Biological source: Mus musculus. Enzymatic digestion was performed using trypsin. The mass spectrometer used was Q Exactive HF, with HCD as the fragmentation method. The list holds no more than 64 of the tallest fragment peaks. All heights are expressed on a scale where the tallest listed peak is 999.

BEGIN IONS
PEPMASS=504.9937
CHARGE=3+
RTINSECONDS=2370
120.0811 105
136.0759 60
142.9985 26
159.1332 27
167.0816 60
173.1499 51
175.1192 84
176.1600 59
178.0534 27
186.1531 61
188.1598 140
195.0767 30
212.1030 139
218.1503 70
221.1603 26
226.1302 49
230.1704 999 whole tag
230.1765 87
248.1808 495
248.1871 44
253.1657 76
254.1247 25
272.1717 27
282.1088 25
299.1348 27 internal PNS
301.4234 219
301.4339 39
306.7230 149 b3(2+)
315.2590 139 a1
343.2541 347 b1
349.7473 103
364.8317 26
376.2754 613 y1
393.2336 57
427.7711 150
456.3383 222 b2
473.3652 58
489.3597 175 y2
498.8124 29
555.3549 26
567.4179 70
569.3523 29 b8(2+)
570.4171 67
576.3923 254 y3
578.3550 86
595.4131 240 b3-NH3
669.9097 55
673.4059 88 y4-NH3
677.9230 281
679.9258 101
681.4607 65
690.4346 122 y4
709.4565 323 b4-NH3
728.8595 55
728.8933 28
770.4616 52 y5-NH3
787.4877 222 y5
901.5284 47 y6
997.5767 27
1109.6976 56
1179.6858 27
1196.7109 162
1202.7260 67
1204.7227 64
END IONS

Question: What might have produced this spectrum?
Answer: [+229.1629]-LIRNPNSLK[+229.1629], probability 0.99

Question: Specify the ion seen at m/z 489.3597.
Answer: m/z 489.3597 is assigned as y2, that is, the last 2 residues (LK), charge 1+.

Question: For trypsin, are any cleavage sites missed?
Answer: Yes; the enzyme missed 1, after R3.

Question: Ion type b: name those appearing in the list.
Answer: b1, b2, b3 and b8.

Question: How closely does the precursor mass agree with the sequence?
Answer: Taking 504.9924 as the calculated m/z, the error equals +2.6 ppm.